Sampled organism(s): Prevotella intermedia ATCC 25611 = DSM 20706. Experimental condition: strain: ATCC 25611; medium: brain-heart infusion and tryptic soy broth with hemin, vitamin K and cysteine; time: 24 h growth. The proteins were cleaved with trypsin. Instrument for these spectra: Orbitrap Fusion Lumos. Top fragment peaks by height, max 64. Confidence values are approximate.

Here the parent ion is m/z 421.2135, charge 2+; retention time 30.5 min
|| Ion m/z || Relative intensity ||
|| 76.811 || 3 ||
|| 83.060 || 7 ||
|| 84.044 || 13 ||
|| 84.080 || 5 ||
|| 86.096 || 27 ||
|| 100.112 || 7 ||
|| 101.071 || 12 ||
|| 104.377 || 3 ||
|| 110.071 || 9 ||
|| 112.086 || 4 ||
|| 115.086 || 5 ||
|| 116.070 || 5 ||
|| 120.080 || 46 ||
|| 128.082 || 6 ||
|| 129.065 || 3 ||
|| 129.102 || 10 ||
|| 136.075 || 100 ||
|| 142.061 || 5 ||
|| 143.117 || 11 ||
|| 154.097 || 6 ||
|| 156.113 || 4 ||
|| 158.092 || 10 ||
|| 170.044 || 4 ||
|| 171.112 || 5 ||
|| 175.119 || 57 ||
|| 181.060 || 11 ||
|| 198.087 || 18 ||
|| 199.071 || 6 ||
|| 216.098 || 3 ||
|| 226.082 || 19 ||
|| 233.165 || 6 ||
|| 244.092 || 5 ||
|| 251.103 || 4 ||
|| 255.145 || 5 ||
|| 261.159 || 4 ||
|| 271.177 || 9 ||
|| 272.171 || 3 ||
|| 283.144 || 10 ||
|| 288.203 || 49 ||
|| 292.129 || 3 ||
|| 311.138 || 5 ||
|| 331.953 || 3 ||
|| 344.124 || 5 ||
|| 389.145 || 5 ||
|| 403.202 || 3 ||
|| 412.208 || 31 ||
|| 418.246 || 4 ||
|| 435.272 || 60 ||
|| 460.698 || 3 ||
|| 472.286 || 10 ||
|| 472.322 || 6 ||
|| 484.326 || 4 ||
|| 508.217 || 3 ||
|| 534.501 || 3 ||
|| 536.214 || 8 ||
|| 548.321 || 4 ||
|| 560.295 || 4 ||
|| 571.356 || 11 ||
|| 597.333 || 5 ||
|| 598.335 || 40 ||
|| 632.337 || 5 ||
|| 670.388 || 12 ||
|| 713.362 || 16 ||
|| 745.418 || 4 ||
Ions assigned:
m/z 175.12: y1 +R
m/z 435.27: y3 +IF
m/z 598.34: y4 +Y
m/z 244.09: b3 +GEG
m/z 158.09: y1-NH3
m/z 418.25: y3-NH3
m/z 226.08: b3-H2O
m/z 389.15: b4-H2O
m/z 216.10: a3
m/z 412.21: prec-H2O^2+
m/z 233.17: internal IF-CO
m/z 261.16: internal IF
m/z 84.04: immonium E-H2O
m/z 86.10: immonium L/I
m/z 112.09: immonium R-NH3
m/z 120.08: immonium F
m/z 136.08: immonium Y
Proposed peptide: GEGYIFR
ID confidence: unlikely
Could also be: GEGYFIR [unlikely]
Measured neutral mass: 840.412 Da